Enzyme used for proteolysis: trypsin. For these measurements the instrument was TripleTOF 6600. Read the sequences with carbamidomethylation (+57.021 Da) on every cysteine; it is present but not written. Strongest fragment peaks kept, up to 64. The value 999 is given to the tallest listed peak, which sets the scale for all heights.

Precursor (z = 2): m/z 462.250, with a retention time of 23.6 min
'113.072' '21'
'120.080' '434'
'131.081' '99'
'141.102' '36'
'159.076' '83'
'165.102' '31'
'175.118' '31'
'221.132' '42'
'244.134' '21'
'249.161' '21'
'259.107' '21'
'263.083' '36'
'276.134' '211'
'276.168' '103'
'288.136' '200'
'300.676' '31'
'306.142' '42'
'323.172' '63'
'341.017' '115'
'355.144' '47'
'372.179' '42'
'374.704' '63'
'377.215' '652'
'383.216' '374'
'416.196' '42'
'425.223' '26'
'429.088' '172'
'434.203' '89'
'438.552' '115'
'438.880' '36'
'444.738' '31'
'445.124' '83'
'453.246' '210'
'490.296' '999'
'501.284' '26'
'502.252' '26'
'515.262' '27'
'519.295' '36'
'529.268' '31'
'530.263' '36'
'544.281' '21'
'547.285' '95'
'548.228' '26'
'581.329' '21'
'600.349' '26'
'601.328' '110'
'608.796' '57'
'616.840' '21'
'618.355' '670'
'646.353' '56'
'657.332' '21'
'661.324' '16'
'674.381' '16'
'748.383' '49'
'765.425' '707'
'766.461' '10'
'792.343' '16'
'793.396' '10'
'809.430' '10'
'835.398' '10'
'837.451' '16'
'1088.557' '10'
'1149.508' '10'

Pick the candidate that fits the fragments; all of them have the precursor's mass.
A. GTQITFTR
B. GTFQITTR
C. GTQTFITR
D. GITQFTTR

Answer: B

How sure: high
Ions assigned: y1 +R (175.118), y2 +T (276.168), y3 +T (377.215), y4 +I (490.296), y5 +Q (618.355), y6 +F (765.425), y6^2 (383.216), b2 +GT (159.076), b3 +F (306.142), b4 +Q (434.203), b5 +I (547.285), y5-H2O (600.349), y5-NH3 (601.328), y5-H2O^2 (300.676), y6-NH3^2 (374.704), y7-NH3^2 (425.223), b3-H2O (288.136), b4-H2O (416.196), b5-NH3 (530.263), a2 (131.081), a5 (519.295), p-H2O^2 (453.246), internal-FQ (276.134), Imm-F (120.080)